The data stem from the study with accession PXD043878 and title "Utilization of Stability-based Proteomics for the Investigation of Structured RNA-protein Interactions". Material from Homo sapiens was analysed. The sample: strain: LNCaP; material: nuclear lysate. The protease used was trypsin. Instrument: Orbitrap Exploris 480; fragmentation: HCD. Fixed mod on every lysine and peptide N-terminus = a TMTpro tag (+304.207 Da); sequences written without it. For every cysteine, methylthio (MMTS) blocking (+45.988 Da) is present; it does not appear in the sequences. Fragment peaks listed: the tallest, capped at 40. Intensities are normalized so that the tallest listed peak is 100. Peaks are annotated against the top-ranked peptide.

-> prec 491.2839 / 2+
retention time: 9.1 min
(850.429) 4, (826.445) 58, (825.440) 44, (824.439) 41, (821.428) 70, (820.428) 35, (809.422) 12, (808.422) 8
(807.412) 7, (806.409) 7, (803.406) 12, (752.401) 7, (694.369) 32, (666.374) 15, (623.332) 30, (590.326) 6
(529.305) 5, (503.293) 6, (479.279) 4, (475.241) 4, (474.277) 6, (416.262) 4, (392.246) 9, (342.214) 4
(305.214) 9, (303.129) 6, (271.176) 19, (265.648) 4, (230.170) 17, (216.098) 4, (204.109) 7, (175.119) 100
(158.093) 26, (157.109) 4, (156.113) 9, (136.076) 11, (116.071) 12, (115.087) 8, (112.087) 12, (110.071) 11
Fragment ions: 175.12 [y1]; 416.26 [y4]; 503.29 [y5]; 590.33 [y6]; 392.25 [b1]; 479.28 [b2]; 623.33 [b4]; 694.37 [b5]; 157.11 [y1-H2O]; 158.09 [y1-NH3]; 271.18 [y2-NH3]; 342.21 [y3-NH3]; 666.37 [a5]; 216.10 [SGA internal]; 303.13 [SSGA internal]; 112.09 [immonium R-NH3]; 305.21 [whole tag]
Candidate: SSSGALR (near certain)
Molecular formula: C34[13C]7H73N11[15N]2O14 | Precursor error: -4.4 ppm | Matched intensity: 42% | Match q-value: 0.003 | Source protein: DNA (cytosine-5)-methyltransferase 1 (DNMT1, P26358) | Residues: 1467-1473 | Species: Homo sapiens | Precursor neutral mass: 980.553 Da